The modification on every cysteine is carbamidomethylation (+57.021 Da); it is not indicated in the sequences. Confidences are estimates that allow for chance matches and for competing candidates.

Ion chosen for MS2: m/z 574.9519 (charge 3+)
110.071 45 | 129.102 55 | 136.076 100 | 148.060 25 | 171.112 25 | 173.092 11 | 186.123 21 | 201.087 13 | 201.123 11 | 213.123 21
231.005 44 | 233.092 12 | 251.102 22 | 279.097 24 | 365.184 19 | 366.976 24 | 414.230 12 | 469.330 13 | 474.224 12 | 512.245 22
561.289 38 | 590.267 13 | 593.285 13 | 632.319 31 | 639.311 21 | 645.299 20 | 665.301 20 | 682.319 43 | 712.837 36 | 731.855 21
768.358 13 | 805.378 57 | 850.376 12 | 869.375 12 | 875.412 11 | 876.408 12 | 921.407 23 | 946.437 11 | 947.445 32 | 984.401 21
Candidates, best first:
1. LGQGVNHAADQAGKEVE (confidence 0.99)
Modifications: none
Formula: C71H115N23O27
Calculated monoisotopic mass: 1721.8333 Da
Intensity explained: 32%
Species: Homo sapiens
Observed mass: 1721.834 Da
Marked peaks:
110.071	imm. H
148.060	y1
171.112	b2
414.230	GKEV internal
561.289	y5
632.319	y6
712.837	y14²⁺
768.358	y15-NH3²⁺
805.378	y16²⁺
875.412	y8
876.408	y8 isotope
946.437	y9

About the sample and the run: Source species: Homo sapiens. MS2 fragmentation method: HCD.